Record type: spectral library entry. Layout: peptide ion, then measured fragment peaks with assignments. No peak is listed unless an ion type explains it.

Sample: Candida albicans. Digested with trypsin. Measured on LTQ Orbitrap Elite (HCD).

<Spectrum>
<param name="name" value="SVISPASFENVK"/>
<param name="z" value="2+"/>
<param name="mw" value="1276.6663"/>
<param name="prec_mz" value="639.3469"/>
<mz>102.06 120.08 129.10 130.09 147.11 159.11 169.10 187.11 246.18 256.13 300.19 360.23 446.23 723.37 794.41 891.46 978.49 1091.58</mz>
<y>10.4 70.3 56.5 26.7 45.6 100.0 16.2 75.9 11.5 14.1 20.0 11.2 35.9 24.0 17.0 50.6 35.1 13.8</y>
<annotation>"E immonium" "F immonium" "y1-H2O" "y1-NH3" "y1" "a2" "b2-H2O" "b2" "y2" "internal-SPA" "b3" "y3" "y8++" "y6" "y7" "y8" "y9" "y10"</annotation>
</Spectrum>
Estimated probability: 99%